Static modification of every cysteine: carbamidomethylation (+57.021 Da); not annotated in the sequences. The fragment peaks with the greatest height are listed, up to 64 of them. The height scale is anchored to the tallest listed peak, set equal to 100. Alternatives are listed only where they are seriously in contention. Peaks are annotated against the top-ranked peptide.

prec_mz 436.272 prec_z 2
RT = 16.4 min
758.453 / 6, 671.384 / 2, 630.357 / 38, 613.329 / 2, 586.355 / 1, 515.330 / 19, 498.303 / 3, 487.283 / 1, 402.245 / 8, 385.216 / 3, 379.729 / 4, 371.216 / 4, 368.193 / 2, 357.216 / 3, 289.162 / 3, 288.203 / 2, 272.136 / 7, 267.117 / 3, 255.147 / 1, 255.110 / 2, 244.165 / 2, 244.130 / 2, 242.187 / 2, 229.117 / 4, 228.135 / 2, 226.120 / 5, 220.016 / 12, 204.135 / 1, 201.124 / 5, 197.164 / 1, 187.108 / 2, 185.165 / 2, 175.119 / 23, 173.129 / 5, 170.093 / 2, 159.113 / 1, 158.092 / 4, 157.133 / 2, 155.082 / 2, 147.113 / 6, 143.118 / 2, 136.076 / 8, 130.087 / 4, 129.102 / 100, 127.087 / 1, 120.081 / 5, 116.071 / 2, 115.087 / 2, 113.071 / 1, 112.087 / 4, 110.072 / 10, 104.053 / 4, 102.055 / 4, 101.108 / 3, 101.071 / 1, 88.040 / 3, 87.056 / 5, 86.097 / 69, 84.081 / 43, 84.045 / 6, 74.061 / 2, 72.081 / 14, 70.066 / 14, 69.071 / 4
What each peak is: 175.119 [y1+ +R]; 289.162 [y2+ +N]; 402.245 [y3+ +I]; 515.330 [y4+ +I]; 630.357 [y5+ +D]; 758.453 [y6+ +K]; 379.729 [y6++]; 242.187 [b2+ +IK]; 357.216 [b3+ +D]; 158.092 [y1-NH3+]; 272.136 [y2-NH3+]; 385.216 [y3-NH3+]; 498.303 [y4-NH3+]; 613.329 [y5-NH3+]; 371.216 [y6-NH3++]; 84.081 [immonium K-NH3]; 86.097 [immonium L/I]; 87.056 [immonium N]; 88.040 [immonium D]; 101.108 [immonium K]; 112.087 [immonium R-NH3]
Peptide: IKDIINR
Confidence: highly likely
Mods: none
Chemical formula: C38H70N12O11
Bonds covered: 6 of 6

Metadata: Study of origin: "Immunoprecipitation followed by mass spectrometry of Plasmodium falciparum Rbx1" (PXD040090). Source organism: Plasmodium falciparum 3D7. Experimental condition: genotype: episomal PfRbx1-myc expression; treatment: Myc-Trap immunoprecipitation; extract: anti-Myc immunoprecipitate eluate. Protease for the digest: trypsin. Spectra were recorded on Q Exactive HF using HCD fragmentation.